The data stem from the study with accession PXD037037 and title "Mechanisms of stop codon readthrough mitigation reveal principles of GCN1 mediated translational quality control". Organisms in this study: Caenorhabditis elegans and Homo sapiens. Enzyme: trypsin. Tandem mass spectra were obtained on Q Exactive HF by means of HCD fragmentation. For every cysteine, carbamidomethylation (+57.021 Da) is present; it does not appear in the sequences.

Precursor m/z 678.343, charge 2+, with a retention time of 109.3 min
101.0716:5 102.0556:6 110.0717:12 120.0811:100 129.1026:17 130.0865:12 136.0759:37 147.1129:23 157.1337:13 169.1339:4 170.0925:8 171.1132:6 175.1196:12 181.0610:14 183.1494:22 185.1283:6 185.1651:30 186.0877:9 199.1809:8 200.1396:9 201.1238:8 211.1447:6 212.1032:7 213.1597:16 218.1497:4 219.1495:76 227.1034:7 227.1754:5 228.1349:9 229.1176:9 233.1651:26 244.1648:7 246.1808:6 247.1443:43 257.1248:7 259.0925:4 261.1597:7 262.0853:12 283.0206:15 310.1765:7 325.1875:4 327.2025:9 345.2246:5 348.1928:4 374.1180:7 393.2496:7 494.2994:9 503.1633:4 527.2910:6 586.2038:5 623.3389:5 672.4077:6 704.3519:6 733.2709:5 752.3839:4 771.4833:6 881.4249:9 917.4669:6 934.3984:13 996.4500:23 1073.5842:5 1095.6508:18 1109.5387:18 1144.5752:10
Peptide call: VFIDEEETFVK
Conf.: confident, 99%
Modifications: none
Formula: C63H94N12O21
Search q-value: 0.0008
Protein match: MIP18 family protein F45G2.10 (F45G2.10, O62252)
Location: 70-80
Observed mass: 1354.671 Da
Order taken from the database: V1-F2
What each peak is:
ion	m/z
imm E	102.0556
imm F	120.0811
y1-H2O	129.1026
y1-NH3	130.0865
y1	147.1129
ID-CO internal	201.1238
a2	219.1495
ID internal	229.1176
FI-CO internal	233.1651
y2	246.1808
b2	247.1443
EE internal	259.0925
FI internal	261.1597
TFV internal	348.1928
DEE internal	374.1180
y3	393.2496
y4	494.2994
DEEE internal	503.1633
y5	623.3389
y6	752.3839
y7	881.4249
y8	996.4500
y9	1109.5387